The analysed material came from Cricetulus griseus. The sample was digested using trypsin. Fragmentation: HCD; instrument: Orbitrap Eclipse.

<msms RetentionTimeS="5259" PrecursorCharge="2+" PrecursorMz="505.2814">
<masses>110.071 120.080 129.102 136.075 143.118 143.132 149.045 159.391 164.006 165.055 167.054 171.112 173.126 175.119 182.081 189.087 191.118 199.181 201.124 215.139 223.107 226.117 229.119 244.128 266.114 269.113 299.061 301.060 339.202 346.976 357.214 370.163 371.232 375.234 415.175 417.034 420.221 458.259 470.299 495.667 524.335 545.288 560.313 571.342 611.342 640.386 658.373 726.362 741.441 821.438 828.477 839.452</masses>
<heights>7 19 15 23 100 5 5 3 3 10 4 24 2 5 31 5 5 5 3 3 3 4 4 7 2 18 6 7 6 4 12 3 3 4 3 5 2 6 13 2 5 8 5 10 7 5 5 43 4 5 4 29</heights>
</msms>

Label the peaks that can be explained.
143.118 a2; 726.362 y6; 182.081 y1; 839.452 y7; 171.112 b2; 136.075 Y immonium; 269.113 y2; 470.299 int LIDK; 357.214 int IDK; 611.342 y5; 244.128 int DK; 458.259 int DKLT; 821.438 y7-18; 189.087 int TS; 229.119 int ID; 741.441 b7; 828.477 b8; 370.163 y3; 201.124 int ID-28; 215.139 int LT; 371.232 b7^2; 420.221 y7^2

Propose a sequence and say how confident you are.
GLIDKLTSY, probability 99%